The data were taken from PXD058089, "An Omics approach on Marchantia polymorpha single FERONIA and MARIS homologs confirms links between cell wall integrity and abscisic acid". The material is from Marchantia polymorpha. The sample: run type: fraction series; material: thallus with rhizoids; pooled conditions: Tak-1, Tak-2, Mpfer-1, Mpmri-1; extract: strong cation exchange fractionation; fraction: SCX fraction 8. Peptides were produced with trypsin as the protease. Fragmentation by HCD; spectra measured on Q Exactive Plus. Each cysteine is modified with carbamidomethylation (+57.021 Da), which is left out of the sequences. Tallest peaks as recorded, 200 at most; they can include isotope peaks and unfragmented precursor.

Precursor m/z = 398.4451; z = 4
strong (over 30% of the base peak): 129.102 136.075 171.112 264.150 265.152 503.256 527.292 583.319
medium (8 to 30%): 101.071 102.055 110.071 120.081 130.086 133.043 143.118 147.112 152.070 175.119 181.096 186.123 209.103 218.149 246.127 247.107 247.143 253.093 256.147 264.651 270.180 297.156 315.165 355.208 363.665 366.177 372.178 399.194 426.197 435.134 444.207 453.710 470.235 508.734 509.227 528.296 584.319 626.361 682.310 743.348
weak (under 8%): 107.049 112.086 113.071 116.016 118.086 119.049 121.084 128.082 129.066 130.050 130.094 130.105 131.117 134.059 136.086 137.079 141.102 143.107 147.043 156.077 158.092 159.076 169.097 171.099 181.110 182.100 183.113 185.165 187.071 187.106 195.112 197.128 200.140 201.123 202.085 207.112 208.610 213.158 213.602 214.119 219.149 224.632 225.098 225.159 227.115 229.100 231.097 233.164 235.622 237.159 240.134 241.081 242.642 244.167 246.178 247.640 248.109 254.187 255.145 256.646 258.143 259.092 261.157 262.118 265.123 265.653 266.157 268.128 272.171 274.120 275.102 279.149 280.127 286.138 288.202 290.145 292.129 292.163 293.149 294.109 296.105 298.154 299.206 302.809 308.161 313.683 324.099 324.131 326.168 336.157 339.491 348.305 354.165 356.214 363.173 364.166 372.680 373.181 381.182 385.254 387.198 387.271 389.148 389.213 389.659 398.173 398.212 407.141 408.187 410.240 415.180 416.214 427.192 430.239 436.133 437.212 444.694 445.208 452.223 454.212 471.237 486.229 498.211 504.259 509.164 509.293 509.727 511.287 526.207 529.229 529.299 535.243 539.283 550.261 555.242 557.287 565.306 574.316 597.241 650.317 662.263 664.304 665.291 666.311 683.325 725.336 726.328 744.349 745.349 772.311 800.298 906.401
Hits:
- GKEELQYCLDHAK: almost certain
Share of listed intensity explained: 42%
Bond coverage: 11 of 12
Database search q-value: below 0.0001
Measured neutral mass: 1589.751 Da
Explained peaks: 101.071 [imm. Q]; 102.055 [imm. E]; 110.071 [imm. H]; 129.102 [y1-H2O]; 130.086 [y1-NH3]; 133.043 [imm. C(cam)]; 136.075 [imm. Y]; 137.079 [imm. Y 13C]; 147.112 [y1]; 169.097 [b2-NH3]; 186.123 [b2]; 195.112 [y5+++]; 200.140 [y2-H2O]; 201.123 [y2-NH3]; 213.602 [b4-H2O++]; 218.149 [y2]; 235.622 [y4++]; 279.149 [b5++]; 292.163 [y5++]; 297.156 [b3-H2O]; 302.809 [y7+++]; 315.165 [b3]; 324.131 [internal-DHA]; 355.208 [y3]; 356.214 [y3 13C]; 363.173 [y6-H2O++]; 363.665 [y6-NH3++]; 364.166 [y6-NH3++ 13C]; 366.177 [internal-LDH]; 372.178 [y6++]; 372.680 [y6++ 13C]; 373.181 [y6++ 13C2]; 389.148 [internal-CLD]; 416.214 [a4]; 437.212 [internal-LDHA]; 444.207 [b4]; 445.208 [b4 13C]; 452.223 [y4-H2O]; 453.710 [y7++]; 454.212 [y7++ 13C]; 470.235 [y4]; 471.237 [y4 13C]; 508.734 [y8-H2O++]; 509.227 [y8-NH3++]; 509.727 [y8-NH3++ 13C]; 526.207 [internal-CLDH]; 529.299 [a5]; 539.283 [b5-H2O]; 557.287 [b5]; 565.306 [y5-H2O]; 583.319 [y5]; 584.319 [y5 13C]; 725.336 [y6-H2O]; 726.328 [y6-NH3]; 743.348 [y6]; 744.349 [y6 13C]; 745.349 [y6 13C2]